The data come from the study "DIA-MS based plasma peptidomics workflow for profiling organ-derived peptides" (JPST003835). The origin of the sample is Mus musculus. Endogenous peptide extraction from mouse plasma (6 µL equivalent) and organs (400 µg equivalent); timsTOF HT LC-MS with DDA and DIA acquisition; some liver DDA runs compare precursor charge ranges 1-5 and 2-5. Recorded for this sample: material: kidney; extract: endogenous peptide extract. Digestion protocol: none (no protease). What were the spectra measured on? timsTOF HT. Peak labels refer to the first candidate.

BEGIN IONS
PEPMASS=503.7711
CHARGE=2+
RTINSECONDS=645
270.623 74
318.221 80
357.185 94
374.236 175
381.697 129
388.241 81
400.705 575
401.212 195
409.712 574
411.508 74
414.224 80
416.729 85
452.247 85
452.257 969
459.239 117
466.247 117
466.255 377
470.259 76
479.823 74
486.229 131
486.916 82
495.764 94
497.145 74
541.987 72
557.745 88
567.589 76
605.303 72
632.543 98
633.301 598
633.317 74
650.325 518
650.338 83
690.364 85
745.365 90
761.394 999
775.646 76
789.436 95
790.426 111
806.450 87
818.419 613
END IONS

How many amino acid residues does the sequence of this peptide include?
9 residues long.

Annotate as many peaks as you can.
* 374.236 = y4
* 650.338 = y6
* 806.450 = y7
* 357.185 = b3
* 486.229 = b4
* 633.301 = b5
* 761.394 = b6
* 818.419 = b7
* 409.712 = b7 2+
* 466.255 = b8 2+
* 633.317 = y6-NH3
* 789.436 = y7-NH3
* 459.239 = y8-H2O 2+
* 400.705 = b7-H2O 2+
* 605.303 = a5

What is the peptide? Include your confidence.
AEREFKGLG (confident)

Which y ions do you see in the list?
y4, y6 and y7.